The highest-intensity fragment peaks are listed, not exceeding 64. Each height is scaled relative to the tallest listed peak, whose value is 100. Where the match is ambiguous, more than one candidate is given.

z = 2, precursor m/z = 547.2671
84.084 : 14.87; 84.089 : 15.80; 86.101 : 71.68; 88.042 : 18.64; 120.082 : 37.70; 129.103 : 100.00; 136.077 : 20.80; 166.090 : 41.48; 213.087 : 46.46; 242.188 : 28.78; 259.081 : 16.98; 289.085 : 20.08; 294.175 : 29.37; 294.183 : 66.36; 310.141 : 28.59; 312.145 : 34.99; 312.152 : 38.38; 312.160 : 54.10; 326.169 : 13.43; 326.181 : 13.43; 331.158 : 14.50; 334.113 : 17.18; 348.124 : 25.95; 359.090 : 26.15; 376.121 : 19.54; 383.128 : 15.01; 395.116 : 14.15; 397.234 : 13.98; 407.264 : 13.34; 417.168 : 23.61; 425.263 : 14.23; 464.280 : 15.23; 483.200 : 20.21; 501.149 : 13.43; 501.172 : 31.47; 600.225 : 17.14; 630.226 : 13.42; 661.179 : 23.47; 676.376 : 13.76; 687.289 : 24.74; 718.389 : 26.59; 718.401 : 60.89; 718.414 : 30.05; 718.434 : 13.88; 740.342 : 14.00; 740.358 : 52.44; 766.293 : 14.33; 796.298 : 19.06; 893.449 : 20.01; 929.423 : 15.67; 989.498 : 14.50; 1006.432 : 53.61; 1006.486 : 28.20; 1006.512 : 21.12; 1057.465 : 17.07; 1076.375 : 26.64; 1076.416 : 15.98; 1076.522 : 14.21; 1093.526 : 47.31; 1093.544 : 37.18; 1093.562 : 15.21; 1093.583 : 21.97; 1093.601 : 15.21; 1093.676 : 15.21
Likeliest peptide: (-17.03)-QEIEM(+15.99)GLKF, almost certain, 99%
Chemical formula: C49H76N10O16S
Calculated mass: 1092.5161 Da
Error: +3.2 ppm
Matched intensity: 23%
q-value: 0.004
Protein: Kinetochore-associated protein 1 (KNTC1, P50748)
Position in protein: 1390-1398
Neutral mass: 1092.520 Da
Matched peaks:
mz,ion
166.090,y(1) +F
294.183,y(2) +K
407.264,y(3) +L
464.280,y(4) +G
740.358,y(6) +EM(+15.99)
483.200,b(4)
630.226,b(5) +M(+15.99)
687.289,b(6) +G
213.087,a(2)
326.169,a(3)
1093.526,precursor
120.082,imm F

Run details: Taxonomy: Homo sapiens. Sample details: strain: LCL 721.220; material: B-lymphoblast cell line; genotype: HLA-B*44:05 W147A mutant with tapasin; extract: MHC class I immunoaffinity purified peptides, acid eluted; fraction: 4. The analysis was done without digesting the sample with a protease. Spectra from TripleTOF 5600.